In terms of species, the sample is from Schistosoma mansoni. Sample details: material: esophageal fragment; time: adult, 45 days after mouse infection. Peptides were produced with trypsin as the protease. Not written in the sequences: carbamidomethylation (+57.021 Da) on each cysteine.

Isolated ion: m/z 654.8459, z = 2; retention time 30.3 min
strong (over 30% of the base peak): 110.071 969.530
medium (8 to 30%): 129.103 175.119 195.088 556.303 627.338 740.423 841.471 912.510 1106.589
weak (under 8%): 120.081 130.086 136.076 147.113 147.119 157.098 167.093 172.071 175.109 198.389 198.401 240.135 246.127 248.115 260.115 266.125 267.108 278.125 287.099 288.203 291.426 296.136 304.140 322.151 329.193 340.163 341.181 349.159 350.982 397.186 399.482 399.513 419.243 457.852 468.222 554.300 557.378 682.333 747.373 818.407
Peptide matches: {"TTHGATLAHMIR": "high"}
Theoretical neutral mass: 1307.6768 Da; Bonds covered: 10 of 11; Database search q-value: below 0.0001; Neutral mass: 1307.677 Da; Order not shown by the fragments: none
Fragment assignments: 110.071 -> imm H, 167.093 -> int(HG-CO), 175.109 -> a2, 175.119 -> y1, 195.088 -> int(HG), 266.125 -> int(HGA), 278.125 -> int(THG-H2O), 288.203 -> y2, 296.136 -> int(THG), 322.151 -> b3-H2O, 340.163 -> b3, 397.186 -> b4, 419.243 -> y3, 468.222 -> b5, 556.303 -> y4, 627.338 -> y5, 740.423 -> y6, 841.471 -> y7, 912.510 -> y8, 969.530 -> y9, 1106.589 -> y10